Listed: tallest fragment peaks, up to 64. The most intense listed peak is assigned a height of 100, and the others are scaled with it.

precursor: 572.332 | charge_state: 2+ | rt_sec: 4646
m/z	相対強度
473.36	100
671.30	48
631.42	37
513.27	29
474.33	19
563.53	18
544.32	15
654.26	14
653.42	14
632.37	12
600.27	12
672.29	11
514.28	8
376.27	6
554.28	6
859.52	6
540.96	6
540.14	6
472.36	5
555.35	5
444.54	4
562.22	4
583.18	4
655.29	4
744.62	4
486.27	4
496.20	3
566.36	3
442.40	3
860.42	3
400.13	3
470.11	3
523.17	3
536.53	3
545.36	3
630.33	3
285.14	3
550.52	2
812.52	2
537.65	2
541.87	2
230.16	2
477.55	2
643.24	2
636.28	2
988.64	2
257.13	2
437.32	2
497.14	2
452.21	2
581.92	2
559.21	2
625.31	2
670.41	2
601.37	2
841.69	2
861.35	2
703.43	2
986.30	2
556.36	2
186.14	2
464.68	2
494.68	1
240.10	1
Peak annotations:
376.27: y(1) +K[+229.1629]
473.36: y(2) +P
544.32: y(3) +A
631.42: y(4) +S
744.62: y(5) +I
859.52: y(6) +D
285.14: b(3) +ANV
400.13: b(4) +D
513.27: b(5) +I
600.27: b(6) +S
671.30: b(7) +A
496.20: b(5)-NH3
583.18: b(6)-NH3
653.42: b(7)-H2O
654.26: b(7)-NH3
563.53: parent-H2O(2+)
474.33: y(2) M+1
514.28: b(5) M+1
545.36: y(3) M+1
601.37: b(6) M+1
632.37: y(4) M+1
655.29: b(7)-NH3 M+1
672.29: b(7) M+1
860.42: y(6) M+1
Match: ANVDISAPK[+229.1629] [0.99]
Formula: C47[13C]4H87N12[15N]O16
Share of listed intensity explained: 78%
Backbone bonds with an ion: 6 of 8
Source protein: Neuroblast differentiation-associated protein AHNAK (AHNAK, Q09666)
Location: 1025-1033
Taxon: Homo sapiens
Neutral mass: 1142.649 Da

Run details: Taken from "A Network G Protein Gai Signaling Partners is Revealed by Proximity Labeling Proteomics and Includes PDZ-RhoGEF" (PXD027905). Organism: Homo sapiens. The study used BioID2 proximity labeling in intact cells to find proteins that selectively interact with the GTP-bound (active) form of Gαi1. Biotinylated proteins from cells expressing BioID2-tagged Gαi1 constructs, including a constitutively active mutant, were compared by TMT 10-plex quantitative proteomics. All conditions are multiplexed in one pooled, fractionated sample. Digest: trypsin. Fragmentation was carried out by CID, with Orbitrap Fusion as the instrument. Fragment m/z values are accurate only to about 0.5.